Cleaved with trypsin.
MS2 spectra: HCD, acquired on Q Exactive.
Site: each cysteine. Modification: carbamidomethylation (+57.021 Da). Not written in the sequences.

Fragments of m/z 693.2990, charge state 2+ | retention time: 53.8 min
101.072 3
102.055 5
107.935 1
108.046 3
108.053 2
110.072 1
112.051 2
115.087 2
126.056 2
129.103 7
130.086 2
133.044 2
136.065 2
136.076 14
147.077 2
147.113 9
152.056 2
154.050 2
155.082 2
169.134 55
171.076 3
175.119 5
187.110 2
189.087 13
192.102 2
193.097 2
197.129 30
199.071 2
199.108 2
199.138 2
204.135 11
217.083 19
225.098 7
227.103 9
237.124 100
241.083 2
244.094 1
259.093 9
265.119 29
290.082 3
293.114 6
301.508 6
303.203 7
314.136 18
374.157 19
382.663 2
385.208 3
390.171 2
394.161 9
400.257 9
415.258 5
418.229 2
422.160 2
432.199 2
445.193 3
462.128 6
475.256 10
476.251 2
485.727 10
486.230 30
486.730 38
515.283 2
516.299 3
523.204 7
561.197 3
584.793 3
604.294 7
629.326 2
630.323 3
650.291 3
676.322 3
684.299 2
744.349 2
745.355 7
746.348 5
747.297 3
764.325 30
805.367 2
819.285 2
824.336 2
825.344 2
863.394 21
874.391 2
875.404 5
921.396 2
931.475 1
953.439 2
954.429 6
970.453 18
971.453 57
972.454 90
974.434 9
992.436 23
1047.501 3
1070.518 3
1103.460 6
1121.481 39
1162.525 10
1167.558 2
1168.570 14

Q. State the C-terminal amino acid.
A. Lysine, written K.

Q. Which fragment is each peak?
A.
102.055: immonium E
129.103: y1-H2O
130.086: y1-NH3
133.044: immonium C(cam)
136.076: immonium Y
147.113: y1
187.110: y2-NH3
204.135: y2
237.124: a2
265.119: b2
303.203: y3
374.157: y7-NH3++
382.663: y7++
394.161: b3
418.229: y4
432.199: y8++
462.128: internal CEGD
475.256: y5
523.204: b4
604.294: y6
684.299: p-H2O++
747.297: y7-NH3
764.325: y7
863.394: y8
974.434: y9-H2O
992.436: y9
1103.460: y10-H2O
1121.481: y10

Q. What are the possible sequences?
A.
* TYEEVCEGDVGK [99%]
Another precursor seems to contribute: SHDELEAEVSDR, 2+, precursor 693.81. Ions: y1 175.119, b2 225.098, y6 676.322, y7 805.367, y9 1047.501, y10 1162.525